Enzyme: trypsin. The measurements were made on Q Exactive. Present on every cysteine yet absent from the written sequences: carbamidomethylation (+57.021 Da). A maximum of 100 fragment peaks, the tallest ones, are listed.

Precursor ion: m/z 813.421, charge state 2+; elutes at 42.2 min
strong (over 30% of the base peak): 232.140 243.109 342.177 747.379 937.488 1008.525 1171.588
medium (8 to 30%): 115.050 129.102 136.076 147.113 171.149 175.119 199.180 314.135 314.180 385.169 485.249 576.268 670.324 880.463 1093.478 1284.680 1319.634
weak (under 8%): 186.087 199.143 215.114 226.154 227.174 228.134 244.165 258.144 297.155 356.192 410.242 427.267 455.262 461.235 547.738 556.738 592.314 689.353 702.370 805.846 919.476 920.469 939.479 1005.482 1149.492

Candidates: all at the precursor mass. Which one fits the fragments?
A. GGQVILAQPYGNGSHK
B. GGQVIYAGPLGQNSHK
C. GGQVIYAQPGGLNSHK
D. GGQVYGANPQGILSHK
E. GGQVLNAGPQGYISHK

It is B, GGQVIYAGPLGQNSHK. In terms of matched b and y ions, the counts are 7 for A, 13 for B, 11 for C, 5 for D and 7 for E.

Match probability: 99%
Matched peaks:
y1 147.113
y4 485.249
y6 670.324
y8 880.463
y9 937.488
y10 1008.525
y11 1171.588
y12 1284.680
b2 115.050
b3 243.109
b4 342.177
b5 455.262
b7 689.353
y1-H2O 129.102
y9-H2O 919.476
y9-NH3 920.469
a3 215.114
a4 314.180
a5 427.267
GQ internal 186.087
QV internal 228.134
immonium Y 136.076